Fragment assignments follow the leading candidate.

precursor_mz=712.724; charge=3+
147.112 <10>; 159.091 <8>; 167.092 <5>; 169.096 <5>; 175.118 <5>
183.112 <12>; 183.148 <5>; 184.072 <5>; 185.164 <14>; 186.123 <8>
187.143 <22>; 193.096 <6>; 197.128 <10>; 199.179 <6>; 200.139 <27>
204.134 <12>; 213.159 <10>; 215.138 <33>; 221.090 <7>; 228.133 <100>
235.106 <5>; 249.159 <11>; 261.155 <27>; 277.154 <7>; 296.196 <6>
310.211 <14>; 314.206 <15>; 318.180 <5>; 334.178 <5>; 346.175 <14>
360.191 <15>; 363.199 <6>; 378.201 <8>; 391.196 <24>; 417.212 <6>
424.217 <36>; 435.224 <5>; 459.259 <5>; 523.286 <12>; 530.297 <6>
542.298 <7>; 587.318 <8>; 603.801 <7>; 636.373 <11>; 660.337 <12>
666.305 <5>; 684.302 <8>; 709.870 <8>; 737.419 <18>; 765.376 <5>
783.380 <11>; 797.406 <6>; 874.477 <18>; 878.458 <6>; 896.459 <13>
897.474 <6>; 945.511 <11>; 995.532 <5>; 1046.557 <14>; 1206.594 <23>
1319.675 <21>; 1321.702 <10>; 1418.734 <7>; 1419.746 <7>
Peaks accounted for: 147.112 -> y1, 185.164 -> LV-CO internal, 186.123 -> y2-H2O, 187.143 -> LT-CO internal, 193.096 -> GY-CO internal, 197.128 -> LT-H2O internal, 200.139 -> a2, 204.134 -> y2, 213.159 -> LV internal, 215.138 -> LT internal, 221.090 -> GY internal, 228.133 -> b2, 249.159 -> YL-CO internal, 261.155 -> y3, 277.154 -> YL internal, 296.196 -> TLV-H2O internal, 314.206 -> TLV internal, 334.178 -> GYL internal, 360.191 -> YLT-H2O internal, 363.199 -> a3, 378.201 -> YLT internal, 391.196 -> b3, 424.217 -> y4, 435.224 -> GYLT internal, 523.286 -> y5, 587.318 -> b5-H2O, 603.801 -> y11++, 636.373 -> y6, 660.337 -> y12++, 709.870 -> y13++, 737.419 -> y7, 874.477 -> y8, 945.511 -> y9, 995.532 -> b18++, 1046.557 -> y10, 1206.594 -> y11, 1319.675 -> y12, 1418.734 -> y13, 1419.746 -> y13 iso1
First choice: [+57.0215]-LGYLTLVLC[+57.0215]TAHTLVYGGK - 70% or something unlisted - 30%

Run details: Protease for the digest: trypsin. How were the ions fragmented? By HCD.